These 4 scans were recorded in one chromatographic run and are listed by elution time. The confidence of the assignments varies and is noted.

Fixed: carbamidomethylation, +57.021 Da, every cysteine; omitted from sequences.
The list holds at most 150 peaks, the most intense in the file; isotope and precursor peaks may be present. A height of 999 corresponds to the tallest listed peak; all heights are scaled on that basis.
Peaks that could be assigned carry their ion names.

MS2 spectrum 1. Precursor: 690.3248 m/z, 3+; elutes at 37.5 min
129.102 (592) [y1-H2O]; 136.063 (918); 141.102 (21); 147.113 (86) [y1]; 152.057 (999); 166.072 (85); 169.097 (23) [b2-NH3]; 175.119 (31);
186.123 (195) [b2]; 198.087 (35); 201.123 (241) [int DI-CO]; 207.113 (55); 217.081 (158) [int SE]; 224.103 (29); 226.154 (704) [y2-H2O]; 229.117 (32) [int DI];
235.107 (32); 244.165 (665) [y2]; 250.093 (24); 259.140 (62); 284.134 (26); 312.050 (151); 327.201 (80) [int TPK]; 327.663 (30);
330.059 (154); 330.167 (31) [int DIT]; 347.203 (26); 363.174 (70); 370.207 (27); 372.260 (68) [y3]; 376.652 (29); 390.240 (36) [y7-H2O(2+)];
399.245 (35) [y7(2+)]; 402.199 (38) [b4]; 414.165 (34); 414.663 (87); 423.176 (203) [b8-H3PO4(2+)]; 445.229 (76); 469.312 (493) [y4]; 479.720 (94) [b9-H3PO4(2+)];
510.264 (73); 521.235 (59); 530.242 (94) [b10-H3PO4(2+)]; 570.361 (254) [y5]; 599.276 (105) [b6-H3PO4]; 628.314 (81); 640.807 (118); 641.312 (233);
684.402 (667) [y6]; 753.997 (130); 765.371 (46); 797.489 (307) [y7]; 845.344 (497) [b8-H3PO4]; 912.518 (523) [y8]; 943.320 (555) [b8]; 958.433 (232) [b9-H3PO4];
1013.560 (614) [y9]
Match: GKSES[Phospho]QMDITDINTPKPK (confidence 80%) or GKS[Phospho]ESQMDITDINTPKPK (confidence 20%)
Species: Homo sapiens

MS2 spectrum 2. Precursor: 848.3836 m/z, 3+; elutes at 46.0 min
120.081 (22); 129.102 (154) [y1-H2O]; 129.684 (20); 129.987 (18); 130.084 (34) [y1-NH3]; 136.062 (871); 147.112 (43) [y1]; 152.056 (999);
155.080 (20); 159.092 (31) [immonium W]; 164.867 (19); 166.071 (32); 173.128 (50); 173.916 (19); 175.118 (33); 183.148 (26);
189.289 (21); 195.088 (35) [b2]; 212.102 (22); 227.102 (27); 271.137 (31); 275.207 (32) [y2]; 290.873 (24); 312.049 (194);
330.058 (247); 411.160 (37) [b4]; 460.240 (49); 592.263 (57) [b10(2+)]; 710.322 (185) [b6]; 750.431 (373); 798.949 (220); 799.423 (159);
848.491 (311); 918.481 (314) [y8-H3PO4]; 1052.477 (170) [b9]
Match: HGTDLWIDNMSSAVPNHS[Phospho]PEKK (confidence 90%)
Mods: phosphorylation on S18
Elemental formula: C106H164N31O38PS
Calculated mass: 2542.1312 Da
Precursor error: -0.9 ppm
Species: Homo sapiens

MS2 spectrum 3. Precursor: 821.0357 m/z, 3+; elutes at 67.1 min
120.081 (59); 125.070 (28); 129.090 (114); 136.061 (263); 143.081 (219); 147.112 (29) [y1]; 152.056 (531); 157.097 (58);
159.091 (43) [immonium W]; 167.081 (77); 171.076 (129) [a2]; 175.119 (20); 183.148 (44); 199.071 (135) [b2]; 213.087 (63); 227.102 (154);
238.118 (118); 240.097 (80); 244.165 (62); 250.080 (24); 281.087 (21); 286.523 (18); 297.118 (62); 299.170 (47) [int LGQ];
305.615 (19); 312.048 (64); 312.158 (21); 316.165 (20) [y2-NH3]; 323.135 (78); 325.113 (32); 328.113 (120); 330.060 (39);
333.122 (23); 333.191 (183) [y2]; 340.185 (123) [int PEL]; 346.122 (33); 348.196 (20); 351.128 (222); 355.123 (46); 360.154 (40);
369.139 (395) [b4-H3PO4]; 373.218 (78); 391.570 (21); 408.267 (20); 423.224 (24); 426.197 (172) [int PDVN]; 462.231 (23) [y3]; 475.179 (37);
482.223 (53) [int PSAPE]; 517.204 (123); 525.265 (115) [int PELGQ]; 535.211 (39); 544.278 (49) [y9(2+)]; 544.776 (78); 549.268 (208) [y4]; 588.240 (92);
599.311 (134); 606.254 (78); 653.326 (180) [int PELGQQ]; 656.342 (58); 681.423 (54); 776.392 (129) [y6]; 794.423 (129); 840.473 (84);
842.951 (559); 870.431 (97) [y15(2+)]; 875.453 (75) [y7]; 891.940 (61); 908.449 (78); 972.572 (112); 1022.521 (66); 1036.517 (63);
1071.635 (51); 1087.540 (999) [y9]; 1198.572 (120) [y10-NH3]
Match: [Gln->pyro-Glu]-QSST[Phospho]PSAPELGQQPDVNISEWK (confidence 55%) or [Gln->pyro-Glu]-QSS[Phospho]TPSAPELGQQPDVNISEWK (confidence 25%)
Species: Homo sapiens

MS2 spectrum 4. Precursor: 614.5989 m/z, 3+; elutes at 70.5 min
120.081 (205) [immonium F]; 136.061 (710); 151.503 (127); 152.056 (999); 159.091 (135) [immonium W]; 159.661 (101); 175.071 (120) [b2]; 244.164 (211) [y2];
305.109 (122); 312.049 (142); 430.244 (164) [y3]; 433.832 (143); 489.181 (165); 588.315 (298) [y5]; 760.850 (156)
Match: SSSMS[Phospho]YVDGFIGTWPK (confidence 30%) or SSSMSY[Phospho]VDGFIGTWPK (confidence 25%) or SSS[Phospho]MSYVDGFIGTWPK (confidence 20%)

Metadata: In terms of species, the sample is from Homo sapiens. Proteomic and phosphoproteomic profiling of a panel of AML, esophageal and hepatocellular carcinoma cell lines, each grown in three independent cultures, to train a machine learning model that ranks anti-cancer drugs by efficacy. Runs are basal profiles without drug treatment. Conditions of this sample: material: cancer cell line. Proteins were proteolysed with trypsin. The instrument was Q Exactive Plus.